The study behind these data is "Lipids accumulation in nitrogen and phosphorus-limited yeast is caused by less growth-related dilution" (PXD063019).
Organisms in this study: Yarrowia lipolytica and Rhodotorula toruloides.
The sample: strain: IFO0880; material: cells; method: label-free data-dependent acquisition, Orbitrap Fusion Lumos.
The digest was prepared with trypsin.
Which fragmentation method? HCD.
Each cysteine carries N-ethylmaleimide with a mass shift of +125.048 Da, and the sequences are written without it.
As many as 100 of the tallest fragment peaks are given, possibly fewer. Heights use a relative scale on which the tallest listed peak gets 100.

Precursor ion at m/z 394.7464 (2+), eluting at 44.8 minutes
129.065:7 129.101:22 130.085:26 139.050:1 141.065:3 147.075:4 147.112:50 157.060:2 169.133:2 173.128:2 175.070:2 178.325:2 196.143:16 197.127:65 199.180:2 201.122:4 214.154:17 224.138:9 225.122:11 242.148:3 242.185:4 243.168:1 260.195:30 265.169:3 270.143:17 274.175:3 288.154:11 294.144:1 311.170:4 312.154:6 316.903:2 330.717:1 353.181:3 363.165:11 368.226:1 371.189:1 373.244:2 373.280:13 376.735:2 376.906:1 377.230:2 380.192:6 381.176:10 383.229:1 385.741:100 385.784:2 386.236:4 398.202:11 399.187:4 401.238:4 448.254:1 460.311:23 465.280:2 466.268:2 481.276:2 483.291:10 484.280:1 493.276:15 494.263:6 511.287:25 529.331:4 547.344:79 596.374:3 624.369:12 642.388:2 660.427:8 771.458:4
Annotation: 147.11 [y1], 260.20 [y2], 373.28 [y3], 460.31 [y4], 547.34 [y5], 274.18 [y5^2+], 660.43 [y6], 330.72 [y6^2+], 242.15 [b2], 129.10 [y1-18], 130.09 [y1-17], 242.19 [y2-18], 243.17 [y2-17], 529.33 [y5-18], 265.17 [y5-18^2+], 224.14 [b2-18], 225.12 [b2-17], 311.17 [b3-18], 312.15 [b3-17], 398.20 [b4-18], 399.19 [b4-17], 511.29 [b5-18], 624.37 [b6-18], 214.15 [a2], 385.74 [p-18^2+], 386.24 [p-17^2+], 147.08 [internal SS-28], 157.06 [internal SS-18], 173.13 [internal LS-28], 175.07 [internal SS], 201.12 [internal LS], 270.14 [internal LSS-18], 288.15 [internal LSS], 401.24 [internal LSSL]
Peptide call: QLSSLLK
Chance of being right: 85%
Alternatives: QLSSILK - 10%
Mods: none
Formula: C35H65N9O11
Monoisotopic mass: 787.4804 Da
Error: -2.7 ppm
Bonds covered: 6 of 6
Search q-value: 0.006
Precursor neutral mass: 787.478 Da
Stretches of unproven order: none